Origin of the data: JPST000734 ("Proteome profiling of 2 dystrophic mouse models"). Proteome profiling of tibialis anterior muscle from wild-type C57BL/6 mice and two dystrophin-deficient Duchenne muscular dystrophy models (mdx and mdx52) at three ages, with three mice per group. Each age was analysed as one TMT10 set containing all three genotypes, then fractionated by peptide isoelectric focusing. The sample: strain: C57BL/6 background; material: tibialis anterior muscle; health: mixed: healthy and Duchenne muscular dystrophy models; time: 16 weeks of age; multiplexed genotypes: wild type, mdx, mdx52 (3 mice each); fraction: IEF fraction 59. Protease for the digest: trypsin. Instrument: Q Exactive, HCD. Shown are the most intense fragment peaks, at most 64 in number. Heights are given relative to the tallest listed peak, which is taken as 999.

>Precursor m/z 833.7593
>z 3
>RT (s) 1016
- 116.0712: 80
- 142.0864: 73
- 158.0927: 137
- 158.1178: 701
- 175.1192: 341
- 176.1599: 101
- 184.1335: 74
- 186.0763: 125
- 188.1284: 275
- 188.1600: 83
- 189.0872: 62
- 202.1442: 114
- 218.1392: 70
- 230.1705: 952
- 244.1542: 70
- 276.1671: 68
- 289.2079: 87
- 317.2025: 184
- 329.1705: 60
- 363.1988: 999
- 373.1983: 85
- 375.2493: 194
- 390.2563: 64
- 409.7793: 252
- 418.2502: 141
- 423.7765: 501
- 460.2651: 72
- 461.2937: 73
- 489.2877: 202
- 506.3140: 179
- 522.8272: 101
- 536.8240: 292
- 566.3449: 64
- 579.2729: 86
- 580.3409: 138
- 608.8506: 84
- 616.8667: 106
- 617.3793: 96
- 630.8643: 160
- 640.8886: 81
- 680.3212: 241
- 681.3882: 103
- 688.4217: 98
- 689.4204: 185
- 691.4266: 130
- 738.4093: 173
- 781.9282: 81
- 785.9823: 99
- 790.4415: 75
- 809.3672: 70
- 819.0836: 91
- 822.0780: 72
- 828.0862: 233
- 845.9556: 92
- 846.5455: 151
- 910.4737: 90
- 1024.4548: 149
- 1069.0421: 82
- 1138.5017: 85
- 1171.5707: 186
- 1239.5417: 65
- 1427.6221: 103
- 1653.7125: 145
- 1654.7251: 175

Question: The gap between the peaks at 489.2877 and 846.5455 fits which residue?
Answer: Subtraction gives 357.2578, which matches the residue mass of lysine (K) with a TMT 6/10/11-plex tag (357.2579).

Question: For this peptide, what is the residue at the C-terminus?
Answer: Arginine (R)

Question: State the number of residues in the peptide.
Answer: It has 19 residues.

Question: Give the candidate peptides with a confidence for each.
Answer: [TMT6plex]-STAK[TMT6plex]PESTTNSQETTDSTR
Estimated probability: 99%

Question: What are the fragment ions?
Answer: 363.1988 (y3); 230.1705 (whole tag); 423.7765 (b4²⁺); 175.1192 (y1); 536.8240 (b6²⁺); 680.3212 (y6); 828.0862 (parent-NH3³⁺); 489.2877 (b3); 317.2025 (b1); 1654.7251 (y15 13C); 738.4093 (b10²⁺); 630.8643 (b8²⁺); 846.5455 (b4); 1024.4548 (y9); 1653.7125 (y15); 418.2502 (b2); 580.3409 (b7²⁺); 158.0927 (y1-NH3); 1427.6221 (y13); 681.3882 (b9²⁺); 845.9556 (b12²⁺); 910.4737 (b13²⁺); 289.2079 (a1); 579.2729 (y5); 1138.5017 (y10); 1069.0421 (b16²⁺); 781.9282 (b11²⁺); 461.2937 (a3); 809.3672 (y7); 276.1671 (y2); 1239.5417 (y11); 390.2563 (a2); 189.0872 (ST internal)

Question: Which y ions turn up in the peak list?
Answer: y1, y2, y3, y5, y6, y7, y9, y10, y11, y13 and y15.

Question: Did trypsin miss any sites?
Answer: No missed sites.

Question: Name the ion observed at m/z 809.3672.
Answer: The signal at m/z 809.3672 is annotated y7: the last 7 residues (ETTDSTR), charge 1+.